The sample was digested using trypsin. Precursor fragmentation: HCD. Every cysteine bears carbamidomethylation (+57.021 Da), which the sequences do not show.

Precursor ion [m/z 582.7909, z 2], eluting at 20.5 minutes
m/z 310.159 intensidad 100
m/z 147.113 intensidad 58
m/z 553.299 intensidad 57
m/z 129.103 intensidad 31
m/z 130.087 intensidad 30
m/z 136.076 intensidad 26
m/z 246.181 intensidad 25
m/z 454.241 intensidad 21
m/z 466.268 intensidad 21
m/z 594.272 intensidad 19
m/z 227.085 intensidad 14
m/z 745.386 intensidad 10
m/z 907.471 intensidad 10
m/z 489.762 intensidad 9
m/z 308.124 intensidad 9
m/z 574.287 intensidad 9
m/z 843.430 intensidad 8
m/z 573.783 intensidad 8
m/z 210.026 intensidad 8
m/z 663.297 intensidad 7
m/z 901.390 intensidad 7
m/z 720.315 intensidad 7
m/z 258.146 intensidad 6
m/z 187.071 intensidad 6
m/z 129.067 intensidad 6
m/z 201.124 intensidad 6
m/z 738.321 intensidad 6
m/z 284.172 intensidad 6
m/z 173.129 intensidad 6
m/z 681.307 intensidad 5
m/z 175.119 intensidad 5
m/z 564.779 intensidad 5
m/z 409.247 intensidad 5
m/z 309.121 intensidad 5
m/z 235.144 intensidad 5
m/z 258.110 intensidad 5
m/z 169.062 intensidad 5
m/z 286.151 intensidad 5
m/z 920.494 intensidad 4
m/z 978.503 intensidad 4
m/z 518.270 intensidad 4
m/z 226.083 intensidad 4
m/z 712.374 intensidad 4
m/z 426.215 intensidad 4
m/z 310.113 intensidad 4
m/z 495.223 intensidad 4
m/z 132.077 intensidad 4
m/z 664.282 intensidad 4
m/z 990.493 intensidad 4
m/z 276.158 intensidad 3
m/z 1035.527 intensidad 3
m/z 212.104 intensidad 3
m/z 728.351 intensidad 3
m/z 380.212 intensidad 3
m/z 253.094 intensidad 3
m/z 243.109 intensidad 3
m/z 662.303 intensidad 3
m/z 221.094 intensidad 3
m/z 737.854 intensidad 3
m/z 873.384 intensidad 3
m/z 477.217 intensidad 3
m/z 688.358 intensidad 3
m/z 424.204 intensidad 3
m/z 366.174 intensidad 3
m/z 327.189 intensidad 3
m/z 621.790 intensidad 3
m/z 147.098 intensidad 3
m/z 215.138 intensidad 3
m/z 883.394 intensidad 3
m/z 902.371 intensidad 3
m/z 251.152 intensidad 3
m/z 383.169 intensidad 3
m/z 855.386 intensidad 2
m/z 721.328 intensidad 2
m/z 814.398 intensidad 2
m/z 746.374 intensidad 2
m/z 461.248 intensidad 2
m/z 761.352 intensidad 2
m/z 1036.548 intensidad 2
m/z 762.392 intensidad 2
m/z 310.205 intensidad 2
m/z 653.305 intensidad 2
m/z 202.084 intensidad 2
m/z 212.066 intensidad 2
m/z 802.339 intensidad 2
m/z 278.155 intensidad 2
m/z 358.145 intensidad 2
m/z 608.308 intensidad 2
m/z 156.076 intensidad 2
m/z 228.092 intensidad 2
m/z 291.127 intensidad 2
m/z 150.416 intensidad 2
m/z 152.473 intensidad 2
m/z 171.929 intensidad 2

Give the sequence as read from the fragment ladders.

Precursor record: m/z 582.7909 | charge 2+ | neutral mass 1163.567 Da.

y series, read from the C-terminus, beginning at water plus a proton (19.018):
y1 147.113: +128.095 = K
y2 246.181: +99.068 = V
y3 409.247: +163.066 = Y
y4 466.268: +57.021 = G
y5 553.299: +87.031 = S
y6 907.471: +354.172 = K(+226.08)
y7 978.503: +71.032 = A
y8 1035.527: +57.024 = G
Gap from the last y ion to MH+: 129.05 = E

b series, N-terminal residue first, counted from a proton (1.007):
b 187.071: +186.064 = tentatively W, or A + D, or E + G, order unknown
b 258.110: +71.039 = A

The peptide assignment is EGAK[+226.0776]SGYVK, for which the calculated mass is 1163.564 Da.

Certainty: 90%
Annotated peaks:
y(1) 147.113
y(5) 553.299
y(1)-H2O 129.103
y(1)-NH3 130.087
Imm-Y 136.076
y(2) 246.181
y(6) 2+ 454.241
y(4) 466.268
b(4)-H2O 594.272
y(6) 907.471
y(7) 2+ 489.762
internal SGY 308.124
prec-NH3 2+ 574.287
prec-H2O 2+ 573.783
b(7)-H2O 901.390
b(2) 187.071
internal GA 129.067
b(6)-H2O 738.321
b(5)-H2O 681.307
y(3) 409.247
b(3) 258.110
b(2)-H2O 169.062
y(7) 978.503
y(8) 2+ 518.270
internal AK[+226.0776] 426.215
y(8) 1035.527
internal GY 221.094
b(7)-NH3 902.371